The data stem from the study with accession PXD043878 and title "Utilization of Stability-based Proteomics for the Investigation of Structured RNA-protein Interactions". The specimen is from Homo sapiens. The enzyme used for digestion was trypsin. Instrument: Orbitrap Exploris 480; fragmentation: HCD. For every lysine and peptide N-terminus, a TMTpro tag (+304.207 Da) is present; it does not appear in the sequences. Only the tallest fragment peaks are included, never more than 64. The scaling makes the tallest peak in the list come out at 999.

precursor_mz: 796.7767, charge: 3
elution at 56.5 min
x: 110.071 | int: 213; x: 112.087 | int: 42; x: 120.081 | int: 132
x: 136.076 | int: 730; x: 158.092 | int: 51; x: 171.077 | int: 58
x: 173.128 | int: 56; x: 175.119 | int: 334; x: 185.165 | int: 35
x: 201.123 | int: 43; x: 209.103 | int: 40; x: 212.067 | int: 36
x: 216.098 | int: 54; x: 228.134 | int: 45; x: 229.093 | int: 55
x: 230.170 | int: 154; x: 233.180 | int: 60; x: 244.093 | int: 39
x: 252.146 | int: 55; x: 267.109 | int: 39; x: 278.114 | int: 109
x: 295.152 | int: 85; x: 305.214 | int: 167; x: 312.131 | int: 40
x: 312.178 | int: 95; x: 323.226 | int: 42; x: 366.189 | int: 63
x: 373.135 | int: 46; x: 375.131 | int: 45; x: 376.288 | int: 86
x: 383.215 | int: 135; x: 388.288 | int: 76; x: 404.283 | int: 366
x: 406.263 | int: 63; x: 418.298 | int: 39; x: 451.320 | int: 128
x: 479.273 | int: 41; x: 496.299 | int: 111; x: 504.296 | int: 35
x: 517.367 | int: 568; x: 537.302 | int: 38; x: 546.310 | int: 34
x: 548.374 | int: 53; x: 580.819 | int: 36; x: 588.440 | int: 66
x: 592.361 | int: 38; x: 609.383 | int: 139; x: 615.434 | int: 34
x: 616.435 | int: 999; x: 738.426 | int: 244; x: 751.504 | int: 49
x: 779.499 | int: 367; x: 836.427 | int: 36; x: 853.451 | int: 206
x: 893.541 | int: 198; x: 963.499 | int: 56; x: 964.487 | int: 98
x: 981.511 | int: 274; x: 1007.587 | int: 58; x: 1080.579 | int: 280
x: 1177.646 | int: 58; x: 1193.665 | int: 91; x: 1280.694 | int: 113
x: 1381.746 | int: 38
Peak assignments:
imm(H) 110.071
imm(R-NH3) 112.087
imm(Y) 136.076
y(1)-NH3+ 158.092
int(SI-CO) 173.128
y(1)+ 175.119
int(SI) 201.123
int(AH) 209.103
int(NT) 216.098
int(VQ) 228.134
int(NN) 229.093
int(QD) 244.093
int(YN) 278.114
y(2)-NH3+ 295.152
intact tag 305.214
y(2)+ 312.178
y(3)-NH3+ 366.189
int(QDE) 373.135
a(1)+ 376.288
y(3)+ 383.215
b(1)+ 404.283
y(4)-NH3+ 479.273
y(4)+ 496.299
b(2)+ 517.367
a(3)+ 588.440
y(5)-NH3+ 592.361
y(5)+ 609.383
b(3)+ 616.435
y(6)+ 738.426
a(4)+ 751.504
b(4)+ 779.499
y(7)-NH3+ 836.427
y(7)+ 853.451
b(5)+ 893.541
y(8)-H2O+ 963.499
y(8)-NH3+ 964.487
y(8)+ 981.511
b(6)+ 1007.587
y(9)+ 1080.579
b(8)-H2O+ 1177.646
y(10)+ 1193.665
y(11)+ 1280.694
y(12)+ 1381.746
Match: VLVYNNTSIVQDEILAHR 99%
Molecular formula: C100[13C]7H175N27[15N]2O32 | Intensity explained: 85% | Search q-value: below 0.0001 | Protein: DNA-directed RNA polymerases I and III subunit RPAC1 (POLR1C, O15160) | Position in protein: 92-109 | Observed mass: 2387.308 Da | Stretches of unproven order: none